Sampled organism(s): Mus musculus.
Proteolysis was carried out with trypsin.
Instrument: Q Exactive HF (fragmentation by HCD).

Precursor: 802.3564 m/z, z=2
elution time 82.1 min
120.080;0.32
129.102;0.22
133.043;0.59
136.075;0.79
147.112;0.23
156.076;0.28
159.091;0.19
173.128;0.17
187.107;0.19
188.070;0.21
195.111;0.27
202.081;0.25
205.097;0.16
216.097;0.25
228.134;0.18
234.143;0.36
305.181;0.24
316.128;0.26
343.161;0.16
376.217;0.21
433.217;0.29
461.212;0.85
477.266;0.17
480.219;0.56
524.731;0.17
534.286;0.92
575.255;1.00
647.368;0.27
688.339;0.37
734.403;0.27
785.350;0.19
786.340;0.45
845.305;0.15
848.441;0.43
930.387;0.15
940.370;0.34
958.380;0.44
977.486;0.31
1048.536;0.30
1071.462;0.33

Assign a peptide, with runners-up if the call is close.
YTC(cam)MAENSIGTAASK 0.99

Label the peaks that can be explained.
534.29: y6; 136.08: Y immonium; 133.04: C(cam) immonium; 848.44: y9; 234.14: y2; 977.49: y10; 1048.54: y11; 734.40: y8; 647.37: y7; 305.18: y3; 147.11: y1; 129.10: y1-H2O; 376.22: y4; 477.27: y5

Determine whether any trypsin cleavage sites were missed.
Zero missed sites.

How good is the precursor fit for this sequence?
Using the theoretical m/z of 802.3582, one obtains an error of -2.2 ppm.

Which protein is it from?
Titin (Ttn, A2ASS6), residues 7037 to 7051.